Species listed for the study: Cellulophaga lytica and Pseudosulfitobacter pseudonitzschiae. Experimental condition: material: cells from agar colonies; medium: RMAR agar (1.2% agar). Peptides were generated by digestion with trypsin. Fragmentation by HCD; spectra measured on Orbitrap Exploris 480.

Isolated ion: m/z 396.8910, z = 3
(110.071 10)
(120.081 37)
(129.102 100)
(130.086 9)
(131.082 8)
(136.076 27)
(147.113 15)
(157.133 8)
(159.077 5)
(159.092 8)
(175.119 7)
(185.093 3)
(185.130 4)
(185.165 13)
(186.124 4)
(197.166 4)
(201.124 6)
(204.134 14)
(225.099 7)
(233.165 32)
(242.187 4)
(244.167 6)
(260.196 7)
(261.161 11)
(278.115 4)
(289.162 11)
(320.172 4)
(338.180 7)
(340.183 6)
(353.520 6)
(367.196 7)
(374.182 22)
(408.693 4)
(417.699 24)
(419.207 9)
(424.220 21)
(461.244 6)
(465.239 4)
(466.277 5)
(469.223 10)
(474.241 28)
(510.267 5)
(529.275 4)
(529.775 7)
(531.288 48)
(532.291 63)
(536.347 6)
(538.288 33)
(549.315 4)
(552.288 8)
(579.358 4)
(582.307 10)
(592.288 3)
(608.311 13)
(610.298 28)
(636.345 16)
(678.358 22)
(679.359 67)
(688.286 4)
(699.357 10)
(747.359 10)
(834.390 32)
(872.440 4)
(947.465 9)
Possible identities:
  IKISHWGYGK (confidence 0.99)
Share of listed intensity explained: 47%; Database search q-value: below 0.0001; From protein: Peptidase M23 (Celly_0022, F0RFB5); Measured neutral mass: 1187.651 Da
Ion assignments:
110.071  imm(H)
129.102  y1-18
130.086  y1-17
136.076  imm(Y)
147.113  y1
159.092  imm(W)
186.124  y2-18
204.134  y2
242.187  b2
278.115  int(GYG)
320.172  int(ISH-18)
338.180  int(ISH)
367.196  y3
374.182  y6(2+)
408.693  y7-18(2+)
417.699  y7(2+)
424.220  y4
465.239  y8-18(2+)
466.277  int(KISH)
474.241  y8(2+)
529.775  y9-17(2+)
538.288  y9(2+)
579.358  b5
610.298  y5
747.359  y6
834.390  y7
947.465  y8